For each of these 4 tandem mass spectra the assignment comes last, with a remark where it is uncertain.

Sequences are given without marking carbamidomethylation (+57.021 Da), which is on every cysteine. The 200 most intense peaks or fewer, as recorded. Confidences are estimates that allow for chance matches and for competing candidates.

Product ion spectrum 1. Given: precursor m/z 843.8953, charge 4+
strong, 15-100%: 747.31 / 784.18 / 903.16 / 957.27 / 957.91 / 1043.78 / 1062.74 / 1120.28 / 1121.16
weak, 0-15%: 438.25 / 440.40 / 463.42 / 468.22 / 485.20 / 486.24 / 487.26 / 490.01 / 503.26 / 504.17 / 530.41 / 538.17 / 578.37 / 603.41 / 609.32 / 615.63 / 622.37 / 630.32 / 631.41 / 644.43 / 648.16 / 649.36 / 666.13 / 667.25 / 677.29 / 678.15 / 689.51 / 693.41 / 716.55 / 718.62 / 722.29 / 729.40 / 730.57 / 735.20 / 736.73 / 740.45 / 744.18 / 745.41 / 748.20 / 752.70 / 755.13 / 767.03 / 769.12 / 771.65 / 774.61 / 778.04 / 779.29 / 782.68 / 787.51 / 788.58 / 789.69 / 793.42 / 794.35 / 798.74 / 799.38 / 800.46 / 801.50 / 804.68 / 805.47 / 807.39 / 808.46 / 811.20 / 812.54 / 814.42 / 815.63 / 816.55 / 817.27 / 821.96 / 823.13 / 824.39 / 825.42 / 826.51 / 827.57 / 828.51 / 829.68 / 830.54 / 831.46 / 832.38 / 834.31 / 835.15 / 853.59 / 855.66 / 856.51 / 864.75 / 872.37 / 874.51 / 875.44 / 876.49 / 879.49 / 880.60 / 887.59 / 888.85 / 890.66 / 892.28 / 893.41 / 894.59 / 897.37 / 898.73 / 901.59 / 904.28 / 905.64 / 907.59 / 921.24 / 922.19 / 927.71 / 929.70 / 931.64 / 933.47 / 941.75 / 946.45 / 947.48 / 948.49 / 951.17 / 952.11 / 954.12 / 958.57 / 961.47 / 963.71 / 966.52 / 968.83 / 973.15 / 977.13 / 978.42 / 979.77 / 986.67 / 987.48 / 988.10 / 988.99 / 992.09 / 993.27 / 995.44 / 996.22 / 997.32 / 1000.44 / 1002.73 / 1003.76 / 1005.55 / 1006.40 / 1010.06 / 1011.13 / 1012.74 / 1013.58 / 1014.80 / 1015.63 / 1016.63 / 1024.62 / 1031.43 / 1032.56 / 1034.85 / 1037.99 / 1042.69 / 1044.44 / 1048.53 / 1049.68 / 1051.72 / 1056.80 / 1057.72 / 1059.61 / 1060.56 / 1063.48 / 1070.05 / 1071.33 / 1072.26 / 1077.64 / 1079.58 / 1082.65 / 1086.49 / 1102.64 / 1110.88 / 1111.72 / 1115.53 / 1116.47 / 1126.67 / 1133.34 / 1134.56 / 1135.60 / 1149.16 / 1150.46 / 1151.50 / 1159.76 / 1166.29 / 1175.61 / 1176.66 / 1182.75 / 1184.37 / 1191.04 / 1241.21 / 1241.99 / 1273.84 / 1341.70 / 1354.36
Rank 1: no peptide assigned

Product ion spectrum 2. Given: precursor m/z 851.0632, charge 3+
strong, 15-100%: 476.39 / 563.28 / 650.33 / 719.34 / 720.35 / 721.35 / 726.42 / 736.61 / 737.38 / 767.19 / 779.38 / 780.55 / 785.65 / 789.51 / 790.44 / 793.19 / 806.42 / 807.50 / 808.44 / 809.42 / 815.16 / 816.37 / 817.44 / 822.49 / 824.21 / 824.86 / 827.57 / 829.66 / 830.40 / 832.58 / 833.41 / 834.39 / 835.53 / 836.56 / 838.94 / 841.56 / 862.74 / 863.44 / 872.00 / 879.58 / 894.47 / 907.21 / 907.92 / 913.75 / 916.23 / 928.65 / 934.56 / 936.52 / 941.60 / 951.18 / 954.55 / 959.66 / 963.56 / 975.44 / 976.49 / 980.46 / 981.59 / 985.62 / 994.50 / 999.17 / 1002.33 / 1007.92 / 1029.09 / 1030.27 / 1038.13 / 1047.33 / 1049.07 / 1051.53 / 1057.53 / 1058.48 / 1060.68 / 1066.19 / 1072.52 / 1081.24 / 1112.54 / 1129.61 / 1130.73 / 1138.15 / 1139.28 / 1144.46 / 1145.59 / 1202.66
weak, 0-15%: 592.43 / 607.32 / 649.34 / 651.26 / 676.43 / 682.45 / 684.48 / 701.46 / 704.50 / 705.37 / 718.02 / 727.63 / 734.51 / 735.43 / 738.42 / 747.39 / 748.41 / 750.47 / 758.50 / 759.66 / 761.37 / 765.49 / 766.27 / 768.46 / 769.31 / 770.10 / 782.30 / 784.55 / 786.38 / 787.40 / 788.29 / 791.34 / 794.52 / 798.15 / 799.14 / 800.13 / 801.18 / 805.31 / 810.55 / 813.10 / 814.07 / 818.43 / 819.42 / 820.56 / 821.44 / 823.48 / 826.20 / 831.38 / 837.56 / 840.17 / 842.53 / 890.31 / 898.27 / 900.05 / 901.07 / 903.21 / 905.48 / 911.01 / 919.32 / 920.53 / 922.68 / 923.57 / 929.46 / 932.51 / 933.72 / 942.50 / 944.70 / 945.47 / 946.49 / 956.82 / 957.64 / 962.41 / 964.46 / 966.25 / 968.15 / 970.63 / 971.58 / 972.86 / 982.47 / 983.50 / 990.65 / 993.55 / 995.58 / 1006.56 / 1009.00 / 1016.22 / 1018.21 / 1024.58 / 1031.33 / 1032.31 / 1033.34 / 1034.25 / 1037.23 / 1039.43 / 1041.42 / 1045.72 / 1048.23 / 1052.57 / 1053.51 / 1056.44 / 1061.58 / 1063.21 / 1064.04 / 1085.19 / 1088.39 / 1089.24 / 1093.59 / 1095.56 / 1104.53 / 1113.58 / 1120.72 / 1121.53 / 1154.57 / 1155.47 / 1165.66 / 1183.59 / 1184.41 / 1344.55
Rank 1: no reliable match

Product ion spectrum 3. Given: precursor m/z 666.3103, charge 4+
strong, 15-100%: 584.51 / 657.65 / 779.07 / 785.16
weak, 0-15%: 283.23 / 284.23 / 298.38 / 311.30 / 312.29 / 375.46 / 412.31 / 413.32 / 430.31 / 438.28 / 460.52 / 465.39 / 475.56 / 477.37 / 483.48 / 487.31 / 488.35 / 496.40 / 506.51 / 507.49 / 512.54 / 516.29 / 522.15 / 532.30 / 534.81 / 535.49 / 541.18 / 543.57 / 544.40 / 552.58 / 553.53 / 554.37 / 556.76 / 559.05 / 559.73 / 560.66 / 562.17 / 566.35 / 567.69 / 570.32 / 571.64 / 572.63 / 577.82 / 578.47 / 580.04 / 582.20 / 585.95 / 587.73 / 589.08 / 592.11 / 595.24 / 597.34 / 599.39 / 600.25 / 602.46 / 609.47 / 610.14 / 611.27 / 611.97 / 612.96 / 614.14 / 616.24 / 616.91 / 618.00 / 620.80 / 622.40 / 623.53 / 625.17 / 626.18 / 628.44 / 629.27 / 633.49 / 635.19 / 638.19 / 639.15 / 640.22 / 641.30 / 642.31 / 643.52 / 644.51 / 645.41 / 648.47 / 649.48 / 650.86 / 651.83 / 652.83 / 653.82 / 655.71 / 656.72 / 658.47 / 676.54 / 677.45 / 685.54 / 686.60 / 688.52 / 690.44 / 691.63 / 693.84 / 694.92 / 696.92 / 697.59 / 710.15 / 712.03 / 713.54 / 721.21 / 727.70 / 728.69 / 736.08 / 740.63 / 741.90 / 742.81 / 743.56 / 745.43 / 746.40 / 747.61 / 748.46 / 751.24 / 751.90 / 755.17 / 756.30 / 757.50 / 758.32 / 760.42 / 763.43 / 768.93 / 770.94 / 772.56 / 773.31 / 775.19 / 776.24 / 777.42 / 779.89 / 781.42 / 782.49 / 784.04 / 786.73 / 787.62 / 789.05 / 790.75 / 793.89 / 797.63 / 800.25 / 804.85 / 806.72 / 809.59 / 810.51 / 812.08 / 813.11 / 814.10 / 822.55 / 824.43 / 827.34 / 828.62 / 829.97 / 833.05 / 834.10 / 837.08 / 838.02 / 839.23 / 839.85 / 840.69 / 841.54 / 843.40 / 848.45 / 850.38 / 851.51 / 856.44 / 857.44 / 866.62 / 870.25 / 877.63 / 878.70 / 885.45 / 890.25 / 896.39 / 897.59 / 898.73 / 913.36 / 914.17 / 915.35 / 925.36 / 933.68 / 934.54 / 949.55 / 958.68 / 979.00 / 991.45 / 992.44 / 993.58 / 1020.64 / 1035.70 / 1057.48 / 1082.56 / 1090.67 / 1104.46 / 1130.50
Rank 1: not identified

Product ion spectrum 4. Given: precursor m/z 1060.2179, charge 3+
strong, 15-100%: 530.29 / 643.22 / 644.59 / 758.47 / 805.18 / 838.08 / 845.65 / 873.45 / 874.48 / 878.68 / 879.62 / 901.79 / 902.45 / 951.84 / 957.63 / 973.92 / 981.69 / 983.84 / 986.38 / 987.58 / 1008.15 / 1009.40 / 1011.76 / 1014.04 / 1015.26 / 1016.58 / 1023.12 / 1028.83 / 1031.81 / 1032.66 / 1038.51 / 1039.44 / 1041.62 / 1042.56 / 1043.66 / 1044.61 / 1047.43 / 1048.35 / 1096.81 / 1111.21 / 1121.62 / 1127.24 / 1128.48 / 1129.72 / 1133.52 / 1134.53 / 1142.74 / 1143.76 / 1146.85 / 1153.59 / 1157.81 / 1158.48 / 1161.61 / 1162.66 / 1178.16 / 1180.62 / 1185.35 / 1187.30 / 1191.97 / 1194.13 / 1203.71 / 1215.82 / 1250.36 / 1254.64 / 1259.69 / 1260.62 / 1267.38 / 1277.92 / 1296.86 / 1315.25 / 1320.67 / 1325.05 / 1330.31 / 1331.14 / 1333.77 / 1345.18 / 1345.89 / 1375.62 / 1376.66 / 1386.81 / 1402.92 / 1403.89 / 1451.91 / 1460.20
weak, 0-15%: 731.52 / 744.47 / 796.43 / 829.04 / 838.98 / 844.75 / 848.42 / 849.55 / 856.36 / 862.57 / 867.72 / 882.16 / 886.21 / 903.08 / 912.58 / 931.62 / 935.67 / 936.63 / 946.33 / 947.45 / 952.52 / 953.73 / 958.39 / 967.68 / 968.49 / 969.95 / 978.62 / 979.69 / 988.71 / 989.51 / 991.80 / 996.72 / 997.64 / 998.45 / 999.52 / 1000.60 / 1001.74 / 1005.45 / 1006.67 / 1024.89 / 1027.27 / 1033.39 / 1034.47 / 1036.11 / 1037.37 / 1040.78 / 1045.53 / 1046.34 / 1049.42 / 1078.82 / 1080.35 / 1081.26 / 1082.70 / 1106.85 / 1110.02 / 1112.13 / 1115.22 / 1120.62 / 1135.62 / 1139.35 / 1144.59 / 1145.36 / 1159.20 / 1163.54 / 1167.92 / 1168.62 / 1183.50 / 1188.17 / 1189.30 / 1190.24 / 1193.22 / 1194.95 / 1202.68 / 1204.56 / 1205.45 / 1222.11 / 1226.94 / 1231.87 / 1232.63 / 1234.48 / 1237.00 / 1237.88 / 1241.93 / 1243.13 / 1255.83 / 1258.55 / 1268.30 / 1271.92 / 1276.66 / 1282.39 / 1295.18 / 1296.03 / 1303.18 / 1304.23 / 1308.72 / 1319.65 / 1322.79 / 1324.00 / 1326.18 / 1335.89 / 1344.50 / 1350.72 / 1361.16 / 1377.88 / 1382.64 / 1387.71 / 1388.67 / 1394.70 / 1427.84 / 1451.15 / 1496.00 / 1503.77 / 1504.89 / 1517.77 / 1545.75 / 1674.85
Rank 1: no reliable match

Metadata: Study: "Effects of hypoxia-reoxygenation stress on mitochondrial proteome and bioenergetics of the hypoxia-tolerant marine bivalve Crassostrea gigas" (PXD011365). The sample analysed here came from Magallana gigas. Protease used: trypsin. Fragments were measured at unit resolution, so match them within 0.5 m/z.